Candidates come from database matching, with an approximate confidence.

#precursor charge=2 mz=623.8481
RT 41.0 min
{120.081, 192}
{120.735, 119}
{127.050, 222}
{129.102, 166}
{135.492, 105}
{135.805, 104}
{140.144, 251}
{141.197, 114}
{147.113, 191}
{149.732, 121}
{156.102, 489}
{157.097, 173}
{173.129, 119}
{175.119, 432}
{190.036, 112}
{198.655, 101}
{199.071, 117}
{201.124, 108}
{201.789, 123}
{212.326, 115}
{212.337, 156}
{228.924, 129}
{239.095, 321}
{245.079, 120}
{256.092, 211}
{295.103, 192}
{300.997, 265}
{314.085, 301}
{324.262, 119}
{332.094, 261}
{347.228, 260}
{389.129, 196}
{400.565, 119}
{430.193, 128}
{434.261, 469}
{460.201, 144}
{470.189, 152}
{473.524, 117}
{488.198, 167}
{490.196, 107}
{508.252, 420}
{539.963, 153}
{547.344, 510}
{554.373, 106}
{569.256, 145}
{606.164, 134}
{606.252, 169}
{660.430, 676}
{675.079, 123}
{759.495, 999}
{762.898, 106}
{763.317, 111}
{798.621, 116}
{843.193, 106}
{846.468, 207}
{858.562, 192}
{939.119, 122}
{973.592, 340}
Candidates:
#1 GSEDVVILSK(lac)K	probable, 90%
Elemental formula: C54H95N13O20
Monoisotopic mass: 1245.6816 Da
Mass error: +0.0 ppm
Intensity explained: 42%
Backbone bonds with an ion: 8 of 10
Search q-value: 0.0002
Precursor neutral mass: 1245.682 Da
Matched peaks:
147.113 y1
347.228 y2
434.261 y3
547.344 y4
660.430 y5
759.495 y6
858.562 y7
973.592 y8
389.129 b4
488.198 b5
129.102 y1-H2O
127.050 b2-H2O
256.092 b3-H2O
470.189 b5-H2O
569.256 b6-H2O
460.201 a5

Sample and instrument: The sample analysed here came from Frankliniella sp. BIOUG14947-G11. Digestion enzyme: trypsin. Fragmentation by HCD; spectra measured on Q Exactive HF.